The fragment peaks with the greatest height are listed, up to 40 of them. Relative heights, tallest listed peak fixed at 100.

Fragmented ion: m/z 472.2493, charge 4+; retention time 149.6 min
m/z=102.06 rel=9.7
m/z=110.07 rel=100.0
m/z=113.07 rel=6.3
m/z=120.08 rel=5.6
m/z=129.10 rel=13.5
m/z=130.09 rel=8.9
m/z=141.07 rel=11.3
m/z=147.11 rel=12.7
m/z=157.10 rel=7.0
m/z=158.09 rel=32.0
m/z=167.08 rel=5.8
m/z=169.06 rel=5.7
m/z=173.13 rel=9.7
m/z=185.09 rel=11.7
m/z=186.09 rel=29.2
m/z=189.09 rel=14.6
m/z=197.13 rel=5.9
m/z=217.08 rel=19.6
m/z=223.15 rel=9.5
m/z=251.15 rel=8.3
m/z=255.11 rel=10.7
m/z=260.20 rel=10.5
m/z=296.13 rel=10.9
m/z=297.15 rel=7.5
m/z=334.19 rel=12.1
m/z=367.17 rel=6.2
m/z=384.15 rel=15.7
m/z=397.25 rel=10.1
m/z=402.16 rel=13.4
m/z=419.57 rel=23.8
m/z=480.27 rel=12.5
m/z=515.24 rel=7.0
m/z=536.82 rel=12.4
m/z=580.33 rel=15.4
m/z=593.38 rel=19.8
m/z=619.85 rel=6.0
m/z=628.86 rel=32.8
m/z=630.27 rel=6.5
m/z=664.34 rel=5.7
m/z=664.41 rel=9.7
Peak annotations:
y1 +K: 147.11
y2 +I: 260.20
y3 +H: 397.25
y5 +PV: 593.38
y6 +A: 664.41
y9^2+ +ASH: 480.27
y10^2+ +I: 536.82
y11^2+ +S: 580.33
y12^2+ +P: 628.86
y12^3+: 419.57
b2 +NA: 186.09
b4 +SE: 402.16
b5 +I: 515.24
b6 +D: 630.27
y1-H2O: 129.10
y1-NH3: 130.09
y12-H2O^2+: 619.85
b2-NH3: 169.06
b3-H2O: 255.11
b4-H2O: 384.15
a2: 158.09
internal-PS-CO: 157.10
internal-PS-H2O: 167.08
internal-PS: 185.09
internal-SE-CO: 189.09
internal-PV: 197.13
internal-SE: 217.08
internal-HI-CO: 223.15
internal-HI: 251.15
internal-ASH: 296.13
internal-PVH: 334.19
internal-ASHA: 367.17
Imm-E: 102.06
Imm-H: 110.07
Best candidate: NASEIDPSIASHAPVHIK
Confidence in the match: confident
Modifications: none | Calculated mass: 1884.9694 Da | Share of listed intensity explained: 92% | Bonds covered: 12 of 17 | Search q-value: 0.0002

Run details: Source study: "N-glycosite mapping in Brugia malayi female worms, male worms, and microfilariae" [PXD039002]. The sample derives from Brugia malayi. Recorded for this sample: material: whole worms; time: adult male; treatment: PNGase F deglycosylation in 18O water; extract: total tryptic peptides (no enrichment). The proteins were cleaved with trypsin. MS used: Q Exactive.